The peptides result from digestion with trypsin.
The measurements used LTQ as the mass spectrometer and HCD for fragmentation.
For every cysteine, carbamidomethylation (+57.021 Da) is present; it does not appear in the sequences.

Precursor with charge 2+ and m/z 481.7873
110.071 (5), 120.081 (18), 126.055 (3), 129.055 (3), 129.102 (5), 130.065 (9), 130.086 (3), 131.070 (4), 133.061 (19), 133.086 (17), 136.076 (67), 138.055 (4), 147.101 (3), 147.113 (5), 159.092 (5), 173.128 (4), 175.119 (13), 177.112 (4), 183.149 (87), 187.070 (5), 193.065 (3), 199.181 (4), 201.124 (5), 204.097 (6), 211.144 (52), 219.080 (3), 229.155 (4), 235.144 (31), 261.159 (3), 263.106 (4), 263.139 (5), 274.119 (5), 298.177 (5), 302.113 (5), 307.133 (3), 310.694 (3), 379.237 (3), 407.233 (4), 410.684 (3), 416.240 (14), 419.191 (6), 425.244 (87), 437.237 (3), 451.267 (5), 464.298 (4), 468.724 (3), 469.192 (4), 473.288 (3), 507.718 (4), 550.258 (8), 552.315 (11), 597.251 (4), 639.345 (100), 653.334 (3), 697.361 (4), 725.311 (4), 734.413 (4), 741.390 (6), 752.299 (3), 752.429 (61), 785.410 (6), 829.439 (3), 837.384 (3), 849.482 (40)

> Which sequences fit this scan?
IPLSTYLR (very strong)

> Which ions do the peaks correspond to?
{"136.076": "immonium Y", "173.128": "internal LS-CO", "175.119": "y1", "183.149": "a2", "201.124": "internal LS", "211.144": "b2", "298.177": "internal PLS", "416.240": "y7-H2O^2", "425.244": "y7^2", "451.267": "y3", "552.315": "y4", "639.345": "y5", "734.413": "y6-H2O", "752.429": "y6", "849.482": "y7"}